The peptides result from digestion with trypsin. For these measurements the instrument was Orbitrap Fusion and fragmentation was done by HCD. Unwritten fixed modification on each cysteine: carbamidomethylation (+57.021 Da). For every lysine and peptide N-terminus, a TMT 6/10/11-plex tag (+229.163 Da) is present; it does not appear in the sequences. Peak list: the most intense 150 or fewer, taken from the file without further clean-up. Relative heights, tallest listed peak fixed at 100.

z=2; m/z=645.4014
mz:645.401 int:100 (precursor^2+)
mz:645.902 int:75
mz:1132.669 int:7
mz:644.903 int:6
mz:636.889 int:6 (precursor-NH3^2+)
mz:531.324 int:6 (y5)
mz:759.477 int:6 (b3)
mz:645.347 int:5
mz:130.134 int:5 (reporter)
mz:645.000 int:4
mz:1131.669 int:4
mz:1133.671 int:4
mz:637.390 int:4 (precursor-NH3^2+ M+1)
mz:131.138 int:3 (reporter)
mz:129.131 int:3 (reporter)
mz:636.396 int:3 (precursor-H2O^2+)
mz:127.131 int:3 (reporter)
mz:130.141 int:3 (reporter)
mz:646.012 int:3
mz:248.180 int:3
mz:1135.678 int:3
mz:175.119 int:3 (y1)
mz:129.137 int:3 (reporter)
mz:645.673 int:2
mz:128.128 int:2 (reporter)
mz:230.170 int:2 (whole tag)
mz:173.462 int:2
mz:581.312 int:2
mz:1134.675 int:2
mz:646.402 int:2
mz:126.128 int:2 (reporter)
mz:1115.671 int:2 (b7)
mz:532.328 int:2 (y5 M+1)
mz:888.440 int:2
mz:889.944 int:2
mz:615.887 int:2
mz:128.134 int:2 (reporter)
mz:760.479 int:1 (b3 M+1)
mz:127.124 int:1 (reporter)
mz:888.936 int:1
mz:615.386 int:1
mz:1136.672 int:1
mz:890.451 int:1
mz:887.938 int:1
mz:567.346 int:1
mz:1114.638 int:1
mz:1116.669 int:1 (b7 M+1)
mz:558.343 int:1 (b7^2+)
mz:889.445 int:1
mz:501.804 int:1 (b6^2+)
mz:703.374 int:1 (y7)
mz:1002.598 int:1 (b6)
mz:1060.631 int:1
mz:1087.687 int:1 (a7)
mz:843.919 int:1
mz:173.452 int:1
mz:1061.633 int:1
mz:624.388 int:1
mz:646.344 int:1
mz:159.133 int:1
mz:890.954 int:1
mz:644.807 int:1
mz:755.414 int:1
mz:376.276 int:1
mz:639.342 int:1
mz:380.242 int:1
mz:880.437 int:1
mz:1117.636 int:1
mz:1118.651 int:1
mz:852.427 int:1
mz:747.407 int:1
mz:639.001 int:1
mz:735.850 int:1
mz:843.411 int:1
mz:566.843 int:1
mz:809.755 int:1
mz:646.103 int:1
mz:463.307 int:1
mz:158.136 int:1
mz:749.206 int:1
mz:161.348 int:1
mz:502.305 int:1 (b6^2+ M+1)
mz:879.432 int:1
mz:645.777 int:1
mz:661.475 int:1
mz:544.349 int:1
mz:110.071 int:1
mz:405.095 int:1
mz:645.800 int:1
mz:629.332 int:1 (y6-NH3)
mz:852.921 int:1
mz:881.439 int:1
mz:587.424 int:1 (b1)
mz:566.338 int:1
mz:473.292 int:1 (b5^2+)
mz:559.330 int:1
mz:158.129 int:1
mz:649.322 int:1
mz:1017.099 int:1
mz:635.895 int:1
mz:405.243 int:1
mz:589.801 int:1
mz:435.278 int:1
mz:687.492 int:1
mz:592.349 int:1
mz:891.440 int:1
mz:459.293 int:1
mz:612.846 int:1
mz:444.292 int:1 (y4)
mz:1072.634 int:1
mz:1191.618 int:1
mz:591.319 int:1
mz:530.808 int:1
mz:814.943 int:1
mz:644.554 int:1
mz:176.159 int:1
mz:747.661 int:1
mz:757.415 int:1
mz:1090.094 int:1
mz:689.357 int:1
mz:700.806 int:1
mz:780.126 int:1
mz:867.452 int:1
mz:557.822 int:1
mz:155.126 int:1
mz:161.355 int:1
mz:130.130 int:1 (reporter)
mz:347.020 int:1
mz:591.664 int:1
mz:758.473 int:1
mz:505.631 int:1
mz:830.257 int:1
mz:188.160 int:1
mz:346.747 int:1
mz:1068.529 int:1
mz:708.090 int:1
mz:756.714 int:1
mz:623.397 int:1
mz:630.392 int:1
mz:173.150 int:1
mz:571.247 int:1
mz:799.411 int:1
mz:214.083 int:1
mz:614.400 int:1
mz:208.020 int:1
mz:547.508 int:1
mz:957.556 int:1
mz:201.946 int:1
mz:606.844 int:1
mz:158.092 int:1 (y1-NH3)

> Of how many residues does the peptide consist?
8 residues long.

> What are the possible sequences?
KGDSVGLR
Certainty: probable
Lower-ranked matches: n/a